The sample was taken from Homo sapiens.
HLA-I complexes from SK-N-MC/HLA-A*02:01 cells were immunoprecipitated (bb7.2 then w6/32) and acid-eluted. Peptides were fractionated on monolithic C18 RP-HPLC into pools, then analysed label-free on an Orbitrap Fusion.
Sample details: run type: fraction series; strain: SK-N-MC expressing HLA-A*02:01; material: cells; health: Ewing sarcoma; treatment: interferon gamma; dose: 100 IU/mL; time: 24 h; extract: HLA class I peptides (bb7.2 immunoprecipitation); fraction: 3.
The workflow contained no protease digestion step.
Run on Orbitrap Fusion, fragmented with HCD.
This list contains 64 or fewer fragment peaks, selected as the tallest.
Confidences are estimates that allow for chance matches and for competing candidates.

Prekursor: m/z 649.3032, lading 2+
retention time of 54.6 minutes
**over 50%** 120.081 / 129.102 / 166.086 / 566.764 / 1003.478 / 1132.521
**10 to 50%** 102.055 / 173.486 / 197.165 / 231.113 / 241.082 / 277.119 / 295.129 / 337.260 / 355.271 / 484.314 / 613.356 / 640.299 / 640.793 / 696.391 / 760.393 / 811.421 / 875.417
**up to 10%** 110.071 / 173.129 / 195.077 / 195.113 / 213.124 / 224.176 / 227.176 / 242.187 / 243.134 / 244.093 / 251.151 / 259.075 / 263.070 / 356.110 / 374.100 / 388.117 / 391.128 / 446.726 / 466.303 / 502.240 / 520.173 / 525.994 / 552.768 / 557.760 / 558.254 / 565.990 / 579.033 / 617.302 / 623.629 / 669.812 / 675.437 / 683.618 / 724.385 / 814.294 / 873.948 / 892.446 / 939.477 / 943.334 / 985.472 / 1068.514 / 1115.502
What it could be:
1) KLLEEM[+15.9949]DQEF (confidence 0.99)
PTMs: oxidation on M6
Elemental formula: C56H88N12O21S
Theoretical neutral mass: 1296.5908 Da
Mass error: +0.8 ppm
Bonds covered: 8 of 9
Observed mass: 1296.592 Da
Order not fixed by the main ion series: K1-L2
Assignments:
b9++	566.764
y1	166.086
imm. F	120.081
b9	1132.521
b8	1003.478
y2-H2O	277.119
b7	875.417
precursor-NH3++	640.793
b3	355.271
precursor-H2O++	640.299
b4	484.314
b6	760.393
b5	613.356
imm. E	102.055
b3-H2O	337.260
y2	295.129
b6-CH4SO	696.391
b7-CH4SO	811.421
internal-DQ	244.093
y7	943.334
b8-CH4SO	939.477
b9-NH3	1115.502
b4-H2O	466.303
internal-LE	243.134
y6	814.294
internal-M[+15.9949]DQ	391.128
b8++	502.240
internal-LL	227.176
precursor-CH4SO++	617.302
b9-H2O++	557.760
b2	242.187
internal-EM[+15.9949]DQ	520.173
internal-M[+15.9949]D	263.070
b2-H2O	224.176
b9-NH3++	558.254
b8-H2O	985.472